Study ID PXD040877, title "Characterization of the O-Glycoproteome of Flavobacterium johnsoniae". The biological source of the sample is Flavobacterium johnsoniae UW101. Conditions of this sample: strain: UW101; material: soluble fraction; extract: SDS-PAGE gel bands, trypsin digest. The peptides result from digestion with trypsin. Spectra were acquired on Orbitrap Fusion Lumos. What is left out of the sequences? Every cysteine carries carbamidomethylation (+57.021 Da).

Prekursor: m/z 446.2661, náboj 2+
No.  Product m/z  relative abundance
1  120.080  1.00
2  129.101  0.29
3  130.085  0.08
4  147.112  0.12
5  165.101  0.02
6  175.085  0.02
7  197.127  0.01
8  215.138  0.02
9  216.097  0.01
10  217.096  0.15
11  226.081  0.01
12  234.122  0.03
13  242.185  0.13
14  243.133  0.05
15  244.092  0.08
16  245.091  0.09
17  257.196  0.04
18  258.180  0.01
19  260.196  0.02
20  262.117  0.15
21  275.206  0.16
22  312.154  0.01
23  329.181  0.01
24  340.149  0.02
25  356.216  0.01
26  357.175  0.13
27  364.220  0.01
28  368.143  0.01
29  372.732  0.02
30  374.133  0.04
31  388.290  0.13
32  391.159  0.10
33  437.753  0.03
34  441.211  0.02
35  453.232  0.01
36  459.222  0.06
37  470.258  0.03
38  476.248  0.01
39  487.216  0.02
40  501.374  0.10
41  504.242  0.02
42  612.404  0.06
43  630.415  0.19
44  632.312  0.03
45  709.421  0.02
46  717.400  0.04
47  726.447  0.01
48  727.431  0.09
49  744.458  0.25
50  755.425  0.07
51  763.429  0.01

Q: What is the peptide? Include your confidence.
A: FNEILKK
Assignment confidence: almost certain

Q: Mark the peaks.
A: {"120.080": "imm F", "129.101": "y1-H2O", "130.085": "y1-NH3", "147.112": "y1", "215.138": "internal EI-CO", "216.097": "internal NE-CO", "226.081": "internal NE-H2O", "234.122": "a2", "242.185": "internal LK", "243.133": "internal EI", "244.092": "internal NE", "245.091": "b2-NH3", "257.196": "y2-H2O", "258.180": "y2-NH3", "262.117": "b2", "275.206": "y2", "356.216": "internal EIL", "357.175": "internal NEI", "364.220": "y6-NH3²⁺", "372.732": "y6²⁺", "374.133": "b3-NH3", "388.290": "y3", "391.159": "b3", "437.753": "prec-NH3²⁺", "470.258": "internal NEIL", "476.248": "a4", "487.216": "b4-NH3", "501.374": "y4", "504.242": "b4", "612.404": "y5-H2O", "630.415": "y5", "726.447": "y6-H2O", "727.431": "y6-NH3", "744.458": "y6"}

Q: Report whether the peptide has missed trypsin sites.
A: 1; cleavage was missed after K6.

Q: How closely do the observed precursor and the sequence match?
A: Theoretical m/z 446.2686; mass error -5.5 ppm.

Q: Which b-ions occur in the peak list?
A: b2, b3 and b4.